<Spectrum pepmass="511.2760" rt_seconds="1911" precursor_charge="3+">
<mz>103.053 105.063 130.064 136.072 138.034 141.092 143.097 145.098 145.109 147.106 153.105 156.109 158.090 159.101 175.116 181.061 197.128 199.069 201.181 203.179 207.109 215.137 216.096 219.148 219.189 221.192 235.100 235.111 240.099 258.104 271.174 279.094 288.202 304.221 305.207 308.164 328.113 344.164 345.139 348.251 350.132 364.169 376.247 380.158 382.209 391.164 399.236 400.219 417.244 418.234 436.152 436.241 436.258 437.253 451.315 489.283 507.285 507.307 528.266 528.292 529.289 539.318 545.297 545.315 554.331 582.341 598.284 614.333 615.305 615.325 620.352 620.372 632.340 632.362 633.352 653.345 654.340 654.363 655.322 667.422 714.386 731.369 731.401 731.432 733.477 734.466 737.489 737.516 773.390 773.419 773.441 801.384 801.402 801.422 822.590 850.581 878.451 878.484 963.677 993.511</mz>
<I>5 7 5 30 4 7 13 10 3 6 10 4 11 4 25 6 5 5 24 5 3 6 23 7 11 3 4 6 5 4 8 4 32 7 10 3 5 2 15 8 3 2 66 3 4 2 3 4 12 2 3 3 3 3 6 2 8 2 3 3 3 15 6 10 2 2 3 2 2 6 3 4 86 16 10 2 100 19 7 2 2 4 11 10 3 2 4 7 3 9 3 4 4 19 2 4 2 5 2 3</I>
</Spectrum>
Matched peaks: y(1)-NH3 = 158.090, y(1) = 175.116, SQ internal = 216.096, y(2)-NH3 = 271.174, y(2) = 288.202, y(5)-NH3++ = 308.164, SQE internal = 345.139, a(1) = 348.251, b(1) = 376.247, y(3)-H2O = 399.236, y(3)-NH3 = 400.219, y(3) = 417.244, b(2) = 539.318, y(4) = 545.297, y(5)-H2O = 614.333, y(5)-NH3 = 615.305, y(5) = 632.340, b(3) = 654.340, y(6)-NH3 = 714.386, y(6) = 731.401, b(4) = 801.402, y(7) = 878.484, y(8) = 993.511
First choice: [iTRAQ8plex]-AYDFVSQEIR (very high)
Theoretical neutral mass: 1530.7985 Da; Precursor error: +5.0 ppm; Share of listed intensity explained: 50%; Cleavages seen: 9 of 9; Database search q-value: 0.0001; Measured neutral mass: 1530.806 Da; Residues whose order the peaks leave open: none

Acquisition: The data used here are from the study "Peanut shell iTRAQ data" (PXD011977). In terms of species, the sample is from Arachis hypogaea. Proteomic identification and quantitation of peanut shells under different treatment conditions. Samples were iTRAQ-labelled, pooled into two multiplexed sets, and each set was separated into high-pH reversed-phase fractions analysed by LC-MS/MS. Cleavage enzyme: trypsin. The instrument in this experiment was TripleTOF 5600.